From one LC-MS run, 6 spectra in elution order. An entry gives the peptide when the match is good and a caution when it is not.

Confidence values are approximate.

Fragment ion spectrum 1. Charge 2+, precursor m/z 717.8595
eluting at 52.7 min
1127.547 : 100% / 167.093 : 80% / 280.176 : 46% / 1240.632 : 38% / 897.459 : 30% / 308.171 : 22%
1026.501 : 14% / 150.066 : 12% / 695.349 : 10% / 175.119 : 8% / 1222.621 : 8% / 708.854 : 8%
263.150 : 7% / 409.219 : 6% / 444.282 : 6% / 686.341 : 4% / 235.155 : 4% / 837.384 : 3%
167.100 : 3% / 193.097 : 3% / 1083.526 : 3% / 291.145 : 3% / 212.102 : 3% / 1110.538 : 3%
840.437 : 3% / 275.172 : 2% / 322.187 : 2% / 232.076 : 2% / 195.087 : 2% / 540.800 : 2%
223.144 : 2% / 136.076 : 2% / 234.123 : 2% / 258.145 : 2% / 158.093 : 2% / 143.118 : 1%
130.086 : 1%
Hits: {"H(cam)LTEGNQYLFR": "low", "(cam)-HLTEGNQYLFR": "very low"}
Same sequence; the site is what is uncertain.
Ions assigned (first sequence): imm. Y (136.076); y1-NH3 (158.093); a1 (167.093); y1 (175.119); a2 (280.176); b2 (308.171); y2 (322.187); b3 (409.219); precursor-H2O 2+ (708.854); b7 (837.384); y6 (840.437); y7 (897.459); y8 (1026.501); y9 (1127.547); y10-H2O (1222.621); y10 (1240.632)

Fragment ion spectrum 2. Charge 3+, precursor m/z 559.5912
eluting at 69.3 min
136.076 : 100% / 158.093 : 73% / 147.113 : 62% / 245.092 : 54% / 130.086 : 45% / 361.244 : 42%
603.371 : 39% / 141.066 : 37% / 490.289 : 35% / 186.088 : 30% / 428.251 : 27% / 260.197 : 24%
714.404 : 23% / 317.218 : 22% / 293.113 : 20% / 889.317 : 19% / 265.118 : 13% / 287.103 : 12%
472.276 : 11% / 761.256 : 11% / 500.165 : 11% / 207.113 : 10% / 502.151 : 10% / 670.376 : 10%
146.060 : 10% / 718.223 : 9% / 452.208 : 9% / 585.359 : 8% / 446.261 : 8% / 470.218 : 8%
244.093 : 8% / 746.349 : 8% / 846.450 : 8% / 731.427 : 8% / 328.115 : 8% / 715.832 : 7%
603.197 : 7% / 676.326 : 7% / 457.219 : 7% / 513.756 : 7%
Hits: {"NAYEESLDQLETLK with an aluminium ion in place of three protons (+23.958 Da) (unlocalised)": "fairly high"}
Ions assigned: y1-NH3 (130.086); imm. Y (136.076); y1 (147.113); a2 (158.093); b2 (186.088); DQ internal (244.093); y2 (260.197); y3 (361.244); y4-H2O (472.276); y4 (490.289); b4 (502.151); y5-H2O (585.359); y5 (603.371); y6-NH3 (714.404); b6 (718.223); y6 (731.427); y12 2+ (746.349); y7 (846.450)

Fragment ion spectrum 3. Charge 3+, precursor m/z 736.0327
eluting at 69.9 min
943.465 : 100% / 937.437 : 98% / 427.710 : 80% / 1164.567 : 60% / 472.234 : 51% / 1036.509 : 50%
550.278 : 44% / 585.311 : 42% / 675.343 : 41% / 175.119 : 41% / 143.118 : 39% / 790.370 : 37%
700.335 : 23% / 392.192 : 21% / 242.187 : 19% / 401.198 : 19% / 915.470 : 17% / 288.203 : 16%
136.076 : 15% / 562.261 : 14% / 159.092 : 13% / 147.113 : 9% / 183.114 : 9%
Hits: {"(cam)-RGTGGVDTAAVGAVFDISNADR": "medium"}
Ions assigned: y1 (175.119); b8-H2O 2+ (392.192); b8 2+ (401.198); b9-H2O 2+ (427.710); b10 2+ (472.234); b12 2+ (550.278); y5 (562.261); b6 (585.311); y6 (675.343); b7 (700.335); y7 (790.370); a10 (915.470); y8 (937.437); b10 (943.465); y9 (1036.509); y11 (1164.567)

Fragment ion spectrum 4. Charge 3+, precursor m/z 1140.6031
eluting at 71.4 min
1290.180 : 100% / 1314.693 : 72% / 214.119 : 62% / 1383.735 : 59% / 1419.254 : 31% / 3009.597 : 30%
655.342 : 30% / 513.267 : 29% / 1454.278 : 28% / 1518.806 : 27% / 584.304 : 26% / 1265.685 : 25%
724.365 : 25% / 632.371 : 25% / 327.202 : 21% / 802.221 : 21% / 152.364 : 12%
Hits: {"(cam)-VGLGEAASVPGTVKPEDKLEAPELDLDSELRK": "low"}
Ions assigned: b2 (214.119); b3 (327.202); b5 (513.267); b6 (584.304); y5 (632.371); b7 (655.342); b8-H2O (724.365); y23 2+ (1290.180); y11 (1314.693); y27 2+ (1454.278); y28 2+ (1518.806)

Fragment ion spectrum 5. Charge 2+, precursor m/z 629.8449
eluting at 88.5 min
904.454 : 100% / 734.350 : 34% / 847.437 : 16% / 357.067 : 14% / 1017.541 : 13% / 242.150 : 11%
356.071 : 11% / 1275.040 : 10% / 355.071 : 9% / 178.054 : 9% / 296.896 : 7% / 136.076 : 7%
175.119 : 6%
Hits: {"AGLLGLLE(cam)EMR": "very low", "AGLLGLLEE(cam)MR": "very low", "AGLLGLLEEM(cam)R": "very low"}
Same sequence; the site is what is uncertain.
Ions assigned (first sequence): y1 (175.119); b3 (242.150); y5 (734.350); y6 (847.437); y7 (904.454); y8 (1017.541)

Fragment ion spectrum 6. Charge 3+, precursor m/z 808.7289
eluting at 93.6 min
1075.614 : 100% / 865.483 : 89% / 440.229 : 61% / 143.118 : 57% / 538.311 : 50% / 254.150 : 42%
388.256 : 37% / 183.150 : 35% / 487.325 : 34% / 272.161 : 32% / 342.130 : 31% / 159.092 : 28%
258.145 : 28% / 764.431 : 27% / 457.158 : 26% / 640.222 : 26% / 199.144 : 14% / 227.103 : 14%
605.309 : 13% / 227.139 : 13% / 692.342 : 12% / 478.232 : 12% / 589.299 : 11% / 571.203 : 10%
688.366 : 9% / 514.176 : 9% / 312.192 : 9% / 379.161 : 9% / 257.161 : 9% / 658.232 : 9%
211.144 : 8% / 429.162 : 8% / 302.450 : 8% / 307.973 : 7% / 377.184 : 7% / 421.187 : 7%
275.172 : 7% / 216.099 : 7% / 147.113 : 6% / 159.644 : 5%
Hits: {"(cam)-LTWFSPEDDGGSPITNYVIQK": "medium"}
Ions assigned: a1 (143.118); y1 (147.113); imm. W (159.092); PI-CO internal (183.150); PI internal (211.144); TN internal (216.099); PE internal (227.103); b2-H2O (254.150); y2-H2O (257.161); y2-NH3 (258.145); b2 (272.161); y2 (275.172); PIT internal (312.192); PED internal (342.130); NYV internal (377.184); TNY internal (379.161); y3 (388.256); WFS internal (421.187); SPED internal (429.162); b3-H2O (440.229); PEDD internal (457.158); TNYV internal (478.232); y4 (487.325); PEDDG internal (514.176); y9 2+ (538.311); PEDDGG internal (571.203); PITNY internal (589.299); b4 (605.309); PITNYV internal (688.366); b5 (692.342); y6 (764.431); y7 (865.483); y9 (1075.614)

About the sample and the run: The origin of the sample is Mus musculus. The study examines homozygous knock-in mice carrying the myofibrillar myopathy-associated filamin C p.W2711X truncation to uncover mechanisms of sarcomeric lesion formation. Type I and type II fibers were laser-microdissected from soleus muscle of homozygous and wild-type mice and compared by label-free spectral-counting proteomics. Recorded for this sample: material: soleus muscle fiber sarcoplasm, laser-microdissected; extract: tryptic digest. Digestion protease: trypsin. The instrument was Q Exactive.